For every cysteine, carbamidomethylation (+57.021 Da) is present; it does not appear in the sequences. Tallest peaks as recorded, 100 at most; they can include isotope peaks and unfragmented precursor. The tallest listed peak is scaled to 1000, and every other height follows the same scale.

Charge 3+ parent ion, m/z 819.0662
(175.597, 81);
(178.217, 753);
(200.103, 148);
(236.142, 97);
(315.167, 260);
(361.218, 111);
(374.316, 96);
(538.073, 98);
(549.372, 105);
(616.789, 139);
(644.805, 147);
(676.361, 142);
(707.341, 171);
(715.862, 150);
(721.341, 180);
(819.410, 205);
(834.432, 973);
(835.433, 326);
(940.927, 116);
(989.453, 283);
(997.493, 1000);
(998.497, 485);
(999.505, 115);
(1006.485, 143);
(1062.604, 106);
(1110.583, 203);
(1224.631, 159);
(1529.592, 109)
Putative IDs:
1) FIEHGEFEK[GG]NLYGTSIDSVR (probable, 90%)
Modifications: a diglycine remnant of ubiquitin on K9 | Calculated monoisotopic mass: 2454.1816 Da | Share of listed intensity explained: 58% | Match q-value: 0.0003 | Protein match: Protein PALS1 (PALS1, Q8N3R9) | Taxon: Homo sapiens | Precursor neutral mass: 2454.177 Da
Identified fragments:
y3: 361.218
y6: 676.361
y8: 834.432
y9: 997.493
y10: 1110.583
y11: 1224.631
b8: 989.453
b11-NH3++: 721.341
y8 iso1: 835.433
y9 iso1: 998.497
y9 iso2: 999.505

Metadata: The biological source of the sample is Homo sapiens. Experimental condition: strain: HEK293T; material: cells; genotype: mysterin RING finger mutant (H4014N) overexpression; extract: K-ε-GG ubiquitin remnant peptide enrichment. The peptides result from digestion with trypsin. Acquisition details: instrument Orbitrap Fusion Lumos, fragmentation HCD.